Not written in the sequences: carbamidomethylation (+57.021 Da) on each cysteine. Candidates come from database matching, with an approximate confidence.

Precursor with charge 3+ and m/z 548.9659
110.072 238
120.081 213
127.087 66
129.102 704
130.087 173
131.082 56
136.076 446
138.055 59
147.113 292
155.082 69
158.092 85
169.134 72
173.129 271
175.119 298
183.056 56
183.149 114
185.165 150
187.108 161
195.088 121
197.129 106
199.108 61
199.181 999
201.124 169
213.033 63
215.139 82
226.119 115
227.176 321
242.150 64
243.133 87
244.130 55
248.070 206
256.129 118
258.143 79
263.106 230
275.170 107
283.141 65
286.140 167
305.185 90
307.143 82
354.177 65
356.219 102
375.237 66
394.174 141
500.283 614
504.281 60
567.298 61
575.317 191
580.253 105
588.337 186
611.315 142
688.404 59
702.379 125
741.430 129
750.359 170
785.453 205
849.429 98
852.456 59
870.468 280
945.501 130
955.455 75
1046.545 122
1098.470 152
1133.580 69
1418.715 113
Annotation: 147.11 -> y1+ +K, 305.19 -> y3+ +GT, 588.34 -> y6+ +PSV, 702.38 -> y7+ +N, 945.50 -> y9+ +N(deam)K, 1046.55 -> y10+ +T, 1133.58 -> y11+ +S, 567.30 -> y11++, 1418.72 -> y14+ +GDL, 227.18 -> b2+ +LL, 129.10 -> y1-H2O+, 130.09 -> y1-NH3+, 199.18 -> a2+, 226.12 -> internal-SVG-H2O, 244.13 -> internal-SVG, 258.14 -> internal-VGT, 286.14 -> internal-LGD
Sequence: LLGDLSTN(deam)KNPSVGTK
Probability: 0.98
Modified residues: deamidation on N8; Molecular formula: C70H121N19O26; Calculated monoisotopic mass: 1643.8730 Da; Error: +1.7 ppm; Observed mass: 1643.876 Da; Order taken from the database: G3-L5, N8-K9, P11-V13, G14-T15

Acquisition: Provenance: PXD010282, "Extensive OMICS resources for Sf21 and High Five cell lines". The study covers Spodoptera frugiperda and Trichoplusia ni. Sample details: strain: Sf21; material: cells; extract: tryptic peptides, high pH reversed-phase prefractionated; method: MaxQuant Andromeda peak list, HCD FTMS. Proteins were proteolysed with trypsin. The software merged each recognised isotope cluster into one peak at charge 1.